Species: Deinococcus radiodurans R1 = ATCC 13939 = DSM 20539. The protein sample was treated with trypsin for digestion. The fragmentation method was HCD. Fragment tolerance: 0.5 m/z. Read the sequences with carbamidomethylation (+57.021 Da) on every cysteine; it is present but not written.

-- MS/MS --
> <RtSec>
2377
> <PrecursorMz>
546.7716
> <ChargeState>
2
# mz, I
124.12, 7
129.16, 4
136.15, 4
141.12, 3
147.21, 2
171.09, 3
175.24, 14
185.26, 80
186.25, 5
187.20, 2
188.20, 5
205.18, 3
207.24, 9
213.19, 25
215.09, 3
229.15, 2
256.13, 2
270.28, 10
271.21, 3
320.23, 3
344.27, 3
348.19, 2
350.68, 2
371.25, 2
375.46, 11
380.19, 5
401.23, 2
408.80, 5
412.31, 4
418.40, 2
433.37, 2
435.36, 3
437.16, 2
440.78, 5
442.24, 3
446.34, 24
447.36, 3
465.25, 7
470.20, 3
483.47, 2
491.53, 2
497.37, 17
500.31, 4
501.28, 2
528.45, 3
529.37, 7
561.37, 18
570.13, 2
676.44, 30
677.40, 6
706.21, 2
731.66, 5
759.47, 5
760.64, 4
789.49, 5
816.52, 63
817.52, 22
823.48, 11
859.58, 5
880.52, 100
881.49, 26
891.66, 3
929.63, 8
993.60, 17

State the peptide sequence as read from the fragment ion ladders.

Precursor neutral mass is 1091.529 Da (m/z 546.7716, charge state 2+).

y series, read from the C-terminus, beginning at water plus a proton (19.018):
y1 175.24: +156.22 = R
y3 375.46: +200.22 = possibly A + E, or L/I + S, or T + V (order not shown)
y4 446.34: +70.88 = A
y5 561.37: +115.03 = D
y6 676.44: +115.07 = D
y7 823.48: +147.04 = maybe F, or M(+15.99)
y8 880.52: +57.04 = G
y9 993.60: +113.08 = L/I
Subtracting the last y ion from MH+: 98.94 = V

Beginning at a proton (1.007), read the b ions from the N-terminus:
b2 213.19: +212.18 = possibly D + P, or L/I + V (order not shown)
b3 270.28: +57.09 = G

Sequence with mass gaps: VLG[147.04]DDA[200.22]R. Any L could be I.

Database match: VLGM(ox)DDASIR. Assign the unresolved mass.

Gap 147.04 -> M(ox) (147.035)
Gap 200.22 -> SI (200.116)
Total: 1091.528 Da calculated, 1091.529 Da from the precursor.

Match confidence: 99%
Matched peaks: y1 175.24, y3 375.46, y4 446.34, y5 561.37, y6 676.44, y7 823.48, y7 2+ 412.31, y8 880.52, y8 2+ 440.78, y9 993.60, y9 2+ 497.37, b2 213.19, b3 270.28, a2 185.26, y4 M+1 447.36, y6 M+1 677.40, y8 M+1 881.49